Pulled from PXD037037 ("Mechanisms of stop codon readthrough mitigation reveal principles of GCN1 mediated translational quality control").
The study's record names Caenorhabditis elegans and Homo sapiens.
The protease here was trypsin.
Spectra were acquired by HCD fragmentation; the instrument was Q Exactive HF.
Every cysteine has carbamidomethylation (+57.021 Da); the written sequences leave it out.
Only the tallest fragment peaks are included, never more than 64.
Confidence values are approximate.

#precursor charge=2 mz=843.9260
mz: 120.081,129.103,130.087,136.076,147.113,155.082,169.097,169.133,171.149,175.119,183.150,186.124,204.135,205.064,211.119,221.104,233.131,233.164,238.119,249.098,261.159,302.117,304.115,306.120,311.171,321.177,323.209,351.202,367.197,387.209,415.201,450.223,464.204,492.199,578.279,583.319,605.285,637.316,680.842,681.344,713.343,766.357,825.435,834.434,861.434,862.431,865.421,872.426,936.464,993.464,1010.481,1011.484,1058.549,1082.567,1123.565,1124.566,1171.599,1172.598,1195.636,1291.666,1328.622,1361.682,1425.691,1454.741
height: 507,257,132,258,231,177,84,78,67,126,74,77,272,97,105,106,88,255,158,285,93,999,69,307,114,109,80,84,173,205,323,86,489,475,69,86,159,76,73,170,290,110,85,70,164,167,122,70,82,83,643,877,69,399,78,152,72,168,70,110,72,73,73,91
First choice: [-17.0265]-QHGWLPISAMHEVAK
Certainty: 99%
Modified residues: cyclisation to pyroglutamate on the N-terminus; Chemical formula: C77H115N21O20S; From protein: Probable NADH dehydrogenase [ubiquinone] flavoprotein 2, mitochondrial (nduv-2, Q20719); Residues: 78-92; Precursor neutral mass: 1685.837 Da
Ion assignments: y1-H2O 129.103; y1-NH3 130.087; y1 147.113; a2 221.104; b2 249.098; b3 306.120; a4 464.204; b4 492.199; y5 583.319; b5 605.285; y8 872.426; y10 1082.567